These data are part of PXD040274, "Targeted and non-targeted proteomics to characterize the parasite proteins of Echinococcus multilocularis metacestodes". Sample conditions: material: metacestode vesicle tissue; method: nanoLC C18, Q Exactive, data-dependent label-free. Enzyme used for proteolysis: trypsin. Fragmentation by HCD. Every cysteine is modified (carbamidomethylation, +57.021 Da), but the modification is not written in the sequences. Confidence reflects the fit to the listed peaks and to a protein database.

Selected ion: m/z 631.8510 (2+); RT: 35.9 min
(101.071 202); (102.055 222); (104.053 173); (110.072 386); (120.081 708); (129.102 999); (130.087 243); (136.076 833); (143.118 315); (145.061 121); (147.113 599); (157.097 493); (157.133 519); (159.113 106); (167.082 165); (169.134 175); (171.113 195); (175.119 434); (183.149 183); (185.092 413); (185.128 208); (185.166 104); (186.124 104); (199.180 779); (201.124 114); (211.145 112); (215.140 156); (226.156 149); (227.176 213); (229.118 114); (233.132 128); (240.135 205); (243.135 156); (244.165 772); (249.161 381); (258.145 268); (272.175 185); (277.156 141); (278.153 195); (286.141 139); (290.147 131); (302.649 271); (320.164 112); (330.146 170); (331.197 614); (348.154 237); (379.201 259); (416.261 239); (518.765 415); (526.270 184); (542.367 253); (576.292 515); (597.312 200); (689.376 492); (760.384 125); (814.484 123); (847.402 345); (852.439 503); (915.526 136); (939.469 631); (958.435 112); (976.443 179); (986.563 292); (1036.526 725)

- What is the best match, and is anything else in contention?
  LLPSYLCGALR - 99%

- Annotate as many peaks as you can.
  136.076: immonium Y
175.119: y(1)
199.180: a(2)
227.176: b(2)
330.146: PSY-H2O internal
348.154: PSY internal
416.261: y(4)
518.765: y(9)++
576.292: y(5)
689.376: y(6)
852.439: y(7)
939.469: y(8)
1036.526: y(9)

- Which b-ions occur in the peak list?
  b2.

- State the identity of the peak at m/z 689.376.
  m/z: 689.376 | Ion: y(6) | Description: the last 6 residues (LCGALR), charge 1+